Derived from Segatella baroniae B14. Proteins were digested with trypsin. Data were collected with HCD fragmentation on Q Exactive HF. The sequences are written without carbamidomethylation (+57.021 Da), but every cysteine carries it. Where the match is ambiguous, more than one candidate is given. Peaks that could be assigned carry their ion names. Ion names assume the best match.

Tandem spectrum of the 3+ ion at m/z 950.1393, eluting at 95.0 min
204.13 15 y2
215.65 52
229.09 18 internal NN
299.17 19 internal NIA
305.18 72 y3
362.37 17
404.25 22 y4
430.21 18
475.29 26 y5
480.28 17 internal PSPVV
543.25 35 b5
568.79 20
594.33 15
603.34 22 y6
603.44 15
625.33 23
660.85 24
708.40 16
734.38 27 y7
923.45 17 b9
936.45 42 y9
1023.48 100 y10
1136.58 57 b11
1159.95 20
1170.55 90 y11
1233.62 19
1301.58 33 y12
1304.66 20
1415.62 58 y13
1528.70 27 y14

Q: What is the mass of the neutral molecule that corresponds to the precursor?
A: Applying (m/z − 1.00728) × 3 yields 2847.396 Da.

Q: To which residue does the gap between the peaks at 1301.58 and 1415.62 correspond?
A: The match is asparagine (N): gap 114.04, residue mass 114.04.

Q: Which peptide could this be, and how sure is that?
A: TVNNNPSPVVNIALNMFSSDMQAVTGK, very strong, 99%

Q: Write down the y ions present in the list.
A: y2, y3, y4, y5, y6, y7, y9, y10, y11, y12, y13 and y14.

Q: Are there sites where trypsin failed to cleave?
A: None were missed.

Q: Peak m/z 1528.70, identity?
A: The identity of the m/z 1528.70 peak is y14: the last 14 residues (LNMFSSDMQAVTGK), charge 1+.